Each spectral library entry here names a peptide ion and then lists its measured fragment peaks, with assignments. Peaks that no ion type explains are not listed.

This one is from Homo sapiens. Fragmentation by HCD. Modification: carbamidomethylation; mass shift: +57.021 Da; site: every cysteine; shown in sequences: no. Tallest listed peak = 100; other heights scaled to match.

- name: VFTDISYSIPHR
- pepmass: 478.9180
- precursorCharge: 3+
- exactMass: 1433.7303
110.072 = 8.0 imm(H)
120.081 = 88.9 imm(F)
136.076 = 30.3 imm(Y)
158.093 = 4.2 y1-NH3
173.129 = 3.8 internal IS-CO
175.119 = 32.9 y1
201.123 = 15.0 internal IS
205.119 = 12.3 y3++
217.083 = 19.2 internal TD
219.149 = 55.2 a2
221.128 = 4.5 internal FT-CO
235.118 = 4.2 internal PH
247.145 = 15.4 b2
249.124 = 3.9 internal FT
251.103 = 3.5 internal SY
312.178 = 3.4 y2
346.140 = 4.1 internal FTD-H2O
364.148 = 11.4 internal FTD
392.206 = 11.5 y3-NH3
409.230 = 100.0 y3
522.312 = 13.0 y4
609.346 = 38.1 y5
772.407 = 28.9 y6
859.442 = 59.9 y7
972.516 = 4.3 y8
1087.555 = 3.2 y9
//
Reliability: 0.99

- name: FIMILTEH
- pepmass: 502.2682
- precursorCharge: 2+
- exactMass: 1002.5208
102.055 = 4.2 imm(E)
104.054 = 6.0 imm(M)
110.072 = 15.6 imm(H)
120.081 = 100.0 imm(F)
156.077 = 45.2 y1
197.128 = 5.8 internal LT-H2O
199.180 = 5.7 internal IL-CO
215.139 = 3.9 internal LT
217.137 = 18.1 internal IM-CO
227.175 = 3.3 internal IL
233.165 = 89.8 a2
245.132 = 13.2 internal IM
261.160 = 29.5 b2
267.109 = 10.5 y2-H2O
285.120 = 11.6 y2
358.216 = 4.1 internal IMI
368.159 = 1.6 y3-H2O
386.167 = 21.5 y3
392.199 = 4.3 b3
481.239 = 2.0 y4-H2O
499.251 = 21.5 y4
612.337 = 10.7 y5
725.365 = 1.8 y6-H2O
743.376 = 27.3 y6
856.457 = 2.0 y7
//
Reliability: 0.99